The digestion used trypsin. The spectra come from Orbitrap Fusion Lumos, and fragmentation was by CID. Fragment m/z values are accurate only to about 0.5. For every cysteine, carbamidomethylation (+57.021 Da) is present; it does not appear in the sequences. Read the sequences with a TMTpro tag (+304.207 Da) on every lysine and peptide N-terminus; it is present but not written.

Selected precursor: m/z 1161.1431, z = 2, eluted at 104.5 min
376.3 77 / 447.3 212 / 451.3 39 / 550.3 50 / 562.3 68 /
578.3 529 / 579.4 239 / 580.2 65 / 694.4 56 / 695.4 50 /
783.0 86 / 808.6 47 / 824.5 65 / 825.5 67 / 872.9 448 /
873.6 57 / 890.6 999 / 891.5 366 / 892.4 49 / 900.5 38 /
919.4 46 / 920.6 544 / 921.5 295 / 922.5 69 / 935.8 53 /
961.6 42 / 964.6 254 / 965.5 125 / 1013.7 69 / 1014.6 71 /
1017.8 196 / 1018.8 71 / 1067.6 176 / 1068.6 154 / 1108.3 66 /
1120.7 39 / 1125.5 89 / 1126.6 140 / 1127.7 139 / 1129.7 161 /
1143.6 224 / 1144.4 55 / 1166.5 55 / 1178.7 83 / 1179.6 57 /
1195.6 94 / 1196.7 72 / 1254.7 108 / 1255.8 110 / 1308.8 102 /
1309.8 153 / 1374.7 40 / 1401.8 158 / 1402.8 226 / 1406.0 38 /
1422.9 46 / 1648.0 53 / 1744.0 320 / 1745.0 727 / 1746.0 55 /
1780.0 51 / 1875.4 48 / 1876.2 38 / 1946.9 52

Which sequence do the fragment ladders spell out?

Neutral precursor mass: 2320.272 Da, from m/z 1161.1431 at charge 2+.

The y series goes from the C-terminus, and its starting value is water plus a proton (19.018):
y1 451.3: +432.3 = K(+304.21)
y2 579.4: +128.1 = Q
y3 694.4: +115.0 = D
y5 920.6: +226.2 = a gap that may be E + P, or L/I + L/I (this step gives no order)
y6 1067.6: +147.0 = F
y7 1195.6: +128.0 = Q
y8 1308.8: +113.2 = L/I
y? 1744.0: +435.2 = residues not identified by this step
Mass difference, last y ion to MH+: 577.3 = a gap that may be C(+57.02) + L/I, or S + W, after taking off the terminal +304.21 (this step gives no order)

The b-ion series, read from the N-terminus, with a start of 1.007 (one proton):
b1 376.3: +375.3 = A with the terminal +304.21
b2 447.3: +71.0 = A
b3 578.3: +131.0 = M
b? 900.5: +322.2 = residues not identified by this step
b? 1013.7: +113.2 = L/I
b? 1126.6: +112.9 = L/I
b? 1254.7: +128.1 = Q
b? 1401.8: +147.1 = F

What the steps support is AAM(322.2 Da)LLQF(226.2 Da)DQK; they leave the rest open. L = Leu or Ile.

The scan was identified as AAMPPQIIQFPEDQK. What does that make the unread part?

PPQ weighs 322.164, for the gap of 322.2.
PE weighs 226.095, for the gap of 226.2.
Its calculated mass is 2320.275 Da, and the precursor gives 2320.272.

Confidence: 99%
Fragment ions:
mz,ion
376.3,b1
447.3,b2
451.3,y1
550.3,a3
562.3,y2-NH3
578.3,b3
579.4,y2
580.2,y2+i
694.4,y3
872.9,y12²⁺
900.5,b6
920.6,y5
921.5,y5+i
964.6,y14-H2O²⁺
1013.7,b7
1067.6,y6
1126.6,b8
1178.7,y7-NH3
1179.6,y7-NH3+i
1195.6,y7
1196.7,y7+i
1254.7,b9
1308.8,y8
1401.8,b10
1744.0,y12